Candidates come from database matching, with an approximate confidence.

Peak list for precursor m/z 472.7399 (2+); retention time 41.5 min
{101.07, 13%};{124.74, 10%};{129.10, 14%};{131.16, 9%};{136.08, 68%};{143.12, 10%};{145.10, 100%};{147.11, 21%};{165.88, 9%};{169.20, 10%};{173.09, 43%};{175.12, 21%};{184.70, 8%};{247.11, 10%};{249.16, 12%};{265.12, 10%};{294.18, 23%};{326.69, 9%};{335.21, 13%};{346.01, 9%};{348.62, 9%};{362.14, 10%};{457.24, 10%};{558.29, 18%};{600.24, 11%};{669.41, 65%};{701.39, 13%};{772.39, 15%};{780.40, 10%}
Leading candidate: TAVDTYFK - 0.99
Mods: none
Elemental formula: C44H65N9O14
Monoisotopic mass: 943.4651 Da
Share of listed intensity explained: 53%
Bonds covered: 5 of 7
Precursor neutral mass: 943.465 Da
Identified fragments: y1 +K = 147.11, y2 +F = 294.18, y3 +Y = 457.24, y4 +T = 558.29, y6 +VD = 772.39, b2 +TA = 173.09, y1-H2O = 129.10, a2 = 145.10, imm(Y) = 136.08

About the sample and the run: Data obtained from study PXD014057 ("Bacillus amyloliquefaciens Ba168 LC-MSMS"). In terms of species, the sample is from Bacillus amyloliquefaciens. Proteolysis: trypsin. The data come from Q Exactive.